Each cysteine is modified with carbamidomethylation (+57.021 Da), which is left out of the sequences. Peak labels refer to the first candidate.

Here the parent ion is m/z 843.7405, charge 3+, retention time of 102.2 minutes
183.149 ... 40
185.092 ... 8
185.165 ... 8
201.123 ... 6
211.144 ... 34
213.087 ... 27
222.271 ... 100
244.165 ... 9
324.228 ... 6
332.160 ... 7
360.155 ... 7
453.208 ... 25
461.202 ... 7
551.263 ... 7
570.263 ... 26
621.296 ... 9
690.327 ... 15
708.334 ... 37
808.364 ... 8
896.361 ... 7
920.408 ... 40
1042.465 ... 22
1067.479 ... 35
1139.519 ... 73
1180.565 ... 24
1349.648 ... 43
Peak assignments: 1139.519 (y9), 1349.648 (y11), 183.149 (internal LP-CO), 920.408 (b9), 708.334 (b7), 1067.479 (b10), 211.144 (internal LP), 213.087 (internal DP), 570.263 (y9²⁺), 453.208 (b4), 1180.565 (b11), 1042.465 (y8), 690.327 (b7-H2O), 621.296 (b6), 244.165 (y2), 808.364 (y6), 185.092 (internal SP), 551.263 (y4), 461.202 (internal PSFE), 360.155 (internal PDF), 332.160 (internal PSF), 201.123 (internal TV), 324.228 (internal LPL)
Match: HTVDPASPDFLPLPSFEQCFPK
Reliability: confident
Alternatives: none in contention
Molecular formula: C117H169N27O34S
Calculated monoisotopic mass: 2528.2046 Da
Share of listed intensity explained: 82%
Cleavages seen: 11 of 21
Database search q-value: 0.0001
Protein match: Thiamine biosynthesis protein thiC (KK1_015591, A0A151SZB3)
Taxon: Cajanus cajan

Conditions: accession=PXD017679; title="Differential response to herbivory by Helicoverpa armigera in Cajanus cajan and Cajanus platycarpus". Sample: Cajanus cajan. Conditions of this sample: material: leaf. Enzymatic digestion was performed using trypsin. Which instrument? Q Exactive HF.